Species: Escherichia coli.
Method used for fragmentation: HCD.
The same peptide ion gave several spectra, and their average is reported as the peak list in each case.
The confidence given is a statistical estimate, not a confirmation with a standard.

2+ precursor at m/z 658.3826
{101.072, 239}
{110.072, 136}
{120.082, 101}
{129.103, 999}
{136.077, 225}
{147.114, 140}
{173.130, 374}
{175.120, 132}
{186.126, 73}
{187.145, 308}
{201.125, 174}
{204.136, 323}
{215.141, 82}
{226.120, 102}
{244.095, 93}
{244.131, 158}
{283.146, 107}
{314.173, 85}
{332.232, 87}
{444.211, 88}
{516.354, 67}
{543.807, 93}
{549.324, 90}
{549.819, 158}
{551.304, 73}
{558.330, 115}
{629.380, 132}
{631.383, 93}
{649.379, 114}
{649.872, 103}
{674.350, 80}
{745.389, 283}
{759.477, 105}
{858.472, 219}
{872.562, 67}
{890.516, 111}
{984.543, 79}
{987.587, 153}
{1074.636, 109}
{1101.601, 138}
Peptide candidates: {"SLQDLKDALKGK": "high, 99%"}
Mods: none
Share of listed intensity explained: 57%
Protein's organism: Escherichia coli
Stretches of unproven order: S1-L2, A8-L9
Assigned peaks: immonium Q at 101.07, y1-H2O at 129.10, y1 at 147.11, a2 at 173.13, y2-H2O at 186.13, b2 at 201.13, y2 at 204.14, y3 at 332.23, b4 at 444.21, y5 at 516.35, y10-H2O²⁺ at 549.32, y10-NH3²⁺ at 549.82, y10²⁺ at 558.33, y6 at 631.38, parent-H2O²⁺ at 649.38, parent-NH3²⁺ at 649.87, y7 at 759.48, y8 at 872.56, b9 at 984.54, y9 at 987.59